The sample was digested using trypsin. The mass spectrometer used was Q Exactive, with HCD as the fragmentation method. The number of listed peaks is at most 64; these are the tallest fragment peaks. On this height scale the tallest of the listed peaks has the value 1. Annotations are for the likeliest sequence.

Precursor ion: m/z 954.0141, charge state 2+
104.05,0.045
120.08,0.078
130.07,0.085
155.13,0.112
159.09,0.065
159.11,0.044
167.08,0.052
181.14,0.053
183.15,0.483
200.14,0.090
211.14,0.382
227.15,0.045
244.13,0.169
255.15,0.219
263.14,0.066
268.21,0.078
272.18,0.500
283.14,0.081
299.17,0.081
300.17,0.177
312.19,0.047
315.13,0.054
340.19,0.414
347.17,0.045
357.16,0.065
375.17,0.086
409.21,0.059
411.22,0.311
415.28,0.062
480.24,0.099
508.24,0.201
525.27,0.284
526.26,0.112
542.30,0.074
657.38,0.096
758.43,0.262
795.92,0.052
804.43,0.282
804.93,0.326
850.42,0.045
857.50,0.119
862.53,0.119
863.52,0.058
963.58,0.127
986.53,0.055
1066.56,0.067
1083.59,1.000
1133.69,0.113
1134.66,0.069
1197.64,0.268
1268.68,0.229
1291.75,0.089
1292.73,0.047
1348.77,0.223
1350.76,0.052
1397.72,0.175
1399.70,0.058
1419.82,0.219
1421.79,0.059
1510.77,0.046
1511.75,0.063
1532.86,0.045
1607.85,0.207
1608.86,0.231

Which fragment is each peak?
immonium F at 120.08, y1 at 155.13, immonium W at 159.09, internal LP-CO at 183.15, internal LP at 211.14, y2 at 268.21, a2 at 272.18, b2 at 300.17, internal EAN at 315.13, internal PLE at 340.19, internal PLEA at 411.22, y3 at 415.28, internal PLEAN at 525.27, y9++ at 542.30, y5 at 657.38, y6 at 758.43, y14-NH3++ at 795.92, y14++ at 804.43, y14++ isotope at 804.93, y7 at 857.50, y9 at 1083.59, y10 at 1197.64, y11 at 1268.68, y12 at 1397.72, y14 at 1607.85, y14 isotope at 1608.86

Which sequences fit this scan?
WLPLEANPEVTNQFLK(+8.01) (99%)